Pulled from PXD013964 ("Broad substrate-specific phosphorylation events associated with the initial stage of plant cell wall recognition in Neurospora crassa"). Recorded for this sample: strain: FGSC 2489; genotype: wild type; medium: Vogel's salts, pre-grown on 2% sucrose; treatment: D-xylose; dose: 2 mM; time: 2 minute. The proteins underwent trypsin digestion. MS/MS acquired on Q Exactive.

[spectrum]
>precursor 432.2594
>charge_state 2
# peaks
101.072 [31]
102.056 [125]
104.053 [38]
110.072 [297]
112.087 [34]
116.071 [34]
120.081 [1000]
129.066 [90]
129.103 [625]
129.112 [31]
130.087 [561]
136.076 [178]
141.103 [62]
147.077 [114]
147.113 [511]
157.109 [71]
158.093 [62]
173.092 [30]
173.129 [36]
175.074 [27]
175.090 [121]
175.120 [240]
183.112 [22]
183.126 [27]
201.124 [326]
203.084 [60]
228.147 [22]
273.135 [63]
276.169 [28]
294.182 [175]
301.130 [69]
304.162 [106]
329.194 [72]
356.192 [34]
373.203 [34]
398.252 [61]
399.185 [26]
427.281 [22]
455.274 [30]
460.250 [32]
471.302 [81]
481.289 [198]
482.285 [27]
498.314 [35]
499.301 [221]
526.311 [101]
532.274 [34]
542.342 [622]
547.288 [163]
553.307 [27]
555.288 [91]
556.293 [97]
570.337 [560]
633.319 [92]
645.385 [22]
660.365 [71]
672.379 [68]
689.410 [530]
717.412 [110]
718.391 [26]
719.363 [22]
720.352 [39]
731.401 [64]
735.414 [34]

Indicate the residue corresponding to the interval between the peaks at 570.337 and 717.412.
It works out to 147.075, which fits phenylalanine (F) (residue mass 147.068).

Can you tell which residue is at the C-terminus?
Lysine [K].

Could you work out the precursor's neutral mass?
First m/z − 1.00728, then × 2: 862.504 Da.

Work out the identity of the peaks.
147.113 is y1 +K, 294.182 is y2 +F, 228.147 is b2 +RA, 398.252 is b4 +LG, 499.301 is b5 +T, 570.337 is b6 +A, 717.412 is b7 +F, 129.103 is y1-H2O, 130.087 is y1-NH3, 276.169 is y2-H2O, 481.289 is b5-H2O, 553.307 is b6-NH3, 129.112 is a1, 471.302 is a5, 542.342 is a6, 689.410 is a7, 173.092 is int. TA, 112.087 is immonium R-NH3, 120.081 is immonium F

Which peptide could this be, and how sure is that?
RALGTAFK
Probability correct: 0.99
Could also be: none in contention

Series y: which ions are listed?
y1 and y2.

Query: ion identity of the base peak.
m/z 120.081: immonium F, the immonium ion of phenylalanine.